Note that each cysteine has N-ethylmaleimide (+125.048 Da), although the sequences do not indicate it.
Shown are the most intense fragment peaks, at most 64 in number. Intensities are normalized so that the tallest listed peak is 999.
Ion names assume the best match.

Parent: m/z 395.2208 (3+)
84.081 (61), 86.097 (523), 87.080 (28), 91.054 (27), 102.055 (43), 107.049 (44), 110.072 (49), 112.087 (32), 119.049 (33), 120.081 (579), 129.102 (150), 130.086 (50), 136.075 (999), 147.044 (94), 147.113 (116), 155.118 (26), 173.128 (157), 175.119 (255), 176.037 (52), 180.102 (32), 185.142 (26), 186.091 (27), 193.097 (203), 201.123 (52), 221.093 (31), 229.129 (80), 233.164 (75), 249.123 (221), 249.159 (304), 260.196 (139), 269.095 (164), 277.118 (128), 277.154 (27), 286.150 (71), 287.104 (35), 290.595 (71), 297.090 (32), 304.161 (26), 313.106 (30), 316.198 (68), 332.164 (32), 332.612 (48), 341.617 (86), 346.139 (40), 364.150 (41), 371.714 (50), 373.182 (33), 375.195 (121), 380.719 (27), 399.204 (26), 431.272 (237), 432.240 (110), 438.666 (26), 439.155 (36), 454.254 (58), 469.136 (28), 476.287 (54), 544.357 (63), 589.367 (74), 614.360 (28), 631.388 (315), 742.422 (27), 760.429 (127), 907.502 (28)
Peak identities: y1 +R at 175.119 | y4 +GAK at 431.272 | y5 +I at 544.357 | y6 +S at 631.388 | y6++ at 316.198 | y7 +E at 760.429 | y7++ at 380.719 | y8 +F at 907.502 | y8++ at 454.254 | b2 +YI at 277.154 | y6-NH3 at 614.360 | y7-H2O at 742.422 | y7-H2O++ at 371.714 | a2 at 249.159 | internal-SI-CO at 173.128 | internal-SI at 201.123 | internal-FE-CO at 249.123 | internal-FE at 277.118 | internal-FES-H2O at 346.139 | internal-FES at 364.150 | immonium K-NH3 at 84.081 | immonium L/I at 86.097 | immonium E at 102.055 | immonium R-NH3 at 112.087 | immonium F at 120.081 | immonium Y at 136.075
Possible peptides:
1. YIFESIGAKR, near certain
Mods: none
Elemental formula: C55H86N14O15
Monoisotopic mass: 1182.6397 Da
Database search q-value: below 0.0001
Protein's organism: Rattus norvegicus
Order taken from the database: Y1-I2, G7-K9

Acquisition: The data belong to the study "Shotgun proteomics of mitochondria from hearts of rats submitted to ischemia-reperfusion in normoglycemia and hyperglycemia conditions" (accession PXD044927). Species sampled: Rattus norvegicus. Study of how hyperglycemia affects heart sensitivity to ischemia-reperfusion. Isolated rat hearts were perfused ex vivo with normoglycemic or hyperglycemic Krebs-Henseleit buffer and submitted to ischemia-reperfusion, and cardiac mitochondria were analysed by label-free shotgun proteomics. Sample details: material: cardiac mitochondria; treatment: ex vivo ischemia-reperfusion; medium: hyperglycemic Krebs-Henseleit buffer. The digestion used trypsin. Source instrument: Q Exactive HF.